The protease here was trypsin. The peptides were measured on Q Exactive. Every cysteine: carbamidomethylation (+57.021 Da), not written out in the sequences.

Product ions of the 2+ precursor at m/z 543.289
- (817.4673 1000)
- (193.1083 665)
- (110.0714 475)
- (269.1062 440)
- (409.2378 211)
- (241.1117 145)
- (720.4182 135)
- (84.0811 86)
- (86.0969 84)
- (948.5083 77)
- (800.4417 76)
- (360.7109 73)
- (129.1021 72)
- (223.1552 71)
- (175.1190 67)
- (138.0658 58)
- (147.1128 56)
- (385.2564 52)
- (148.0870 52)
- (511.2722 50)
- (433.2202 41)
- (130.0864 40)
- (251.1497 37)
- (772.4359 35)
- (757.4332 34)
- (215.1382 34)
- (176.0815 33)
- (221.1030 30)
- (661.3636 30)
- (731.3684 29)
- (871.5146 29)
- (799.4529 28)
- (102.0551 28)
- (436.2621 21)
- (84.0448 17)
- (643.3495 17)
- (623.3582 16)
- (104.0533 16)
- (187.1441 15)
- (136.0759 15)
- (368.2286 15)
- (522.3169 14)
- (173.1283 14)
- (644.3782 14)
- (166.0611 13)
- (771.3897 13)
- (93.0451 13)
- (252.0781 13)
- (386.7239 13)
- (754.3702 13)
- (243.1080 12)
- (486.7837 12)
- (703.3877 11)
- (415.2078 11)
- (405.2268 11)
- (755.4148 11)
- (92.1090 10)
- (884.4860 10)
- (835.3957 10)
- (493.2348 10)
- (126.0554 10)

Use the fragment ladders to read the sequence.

The precursor's neutral mass is 1084.563 Da, given m/z 543.289 and charge 2+.

Reading the y ions from the C-terminus, with water plus a proton (19.018) as the start:
y1 175.1190: +156.1012 = R
y3 385.2564: +210.1374 = a gap consistent with L/I + P
y4 522.3169: +137.0605 = H
y5 623.3582: +101.0413 = T
y6 720.4182: +97.0600 = P
y7 817.4673: +97.0491 = P
y8 948.5083: +131.0410 = M
Gap from the last y ion to MH+: 137.06 = H

The steps fix HMPPTH[gap 210.1374]R, where a mass stands for residues that they leave open.

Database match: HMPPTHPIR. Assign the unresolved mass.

PI weighs 210.137, for the gap of 210.1374.
Peptide mass: 1084.560 Da (calculated).

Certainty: very strong
Peak assignments: y7+ (817.4673); imm(H) (110.0714); b2+ (269.1062); y7++ (409.2378); a2+ (241.1117); y6+ (720.4182); imm(L/I) (86.0969); y8+ (948.5083); y7-NH3+ (800.4417); y6++ (360.7109); y1+ (175.1190); y3+ (385.2564); internal-PPTH (433.2202); y7-H2O+ (799.4529); y5+ (623.3582); imm(M) (104.0533); y3-NH3+ (368.2286); y4+ (522.3169); y6-NH3+ (703.3877)